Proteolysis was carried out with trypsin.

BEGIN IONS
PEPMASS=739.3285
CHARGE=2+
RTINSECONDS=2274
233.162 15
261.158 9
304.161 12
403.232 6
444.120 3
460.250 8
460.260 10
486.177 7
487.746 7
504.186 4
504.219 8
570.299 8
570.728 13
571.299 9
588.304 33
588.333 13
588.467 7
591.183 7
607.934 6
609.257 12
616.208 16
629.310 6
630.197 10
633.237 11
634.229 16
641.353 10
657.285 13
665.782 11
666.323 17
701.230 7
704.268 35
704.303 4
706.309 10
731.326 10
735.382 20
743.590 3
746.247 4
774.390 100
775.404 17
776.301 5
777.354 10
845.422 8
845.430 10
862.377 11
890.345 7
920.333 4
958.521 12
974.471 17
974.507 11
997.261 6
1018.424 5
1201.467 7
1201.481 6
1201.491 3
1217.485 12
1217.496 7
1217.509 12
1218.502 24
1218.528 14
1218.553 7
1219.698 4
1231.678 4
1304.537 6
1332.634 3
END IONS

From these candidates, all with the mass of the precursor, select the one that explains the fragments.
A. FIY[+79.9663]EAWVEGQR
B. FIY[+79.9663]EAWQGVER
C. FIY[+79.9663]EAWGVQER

It is B, FIY[+79.9663]EAWQGVER. Ion matches (b and y): 13 for A, 17 for B and 14 for C.

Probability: 99%
Annotated peaks: a2 (233.162), b2 (261.158), y2 (304.161), y3 (403.232), int(Y[+79.9663]EA) (444.120), y4 (460.250), b3-H2O (486.177), y8++ (487.746), b3 (504.186), y5-H2O (570.299), y5 (588.304), y9++ (609.257), int(Y[+79.9663]EAW) (630.197), b4 (633.237), y10-NH3++ (657.285), y10++ (665.782), b5 (704.268), y6 (774.390), y7 (845.430), b6 (890.345), y8 (974.471), b7 (1018.424), y9 (1217.496)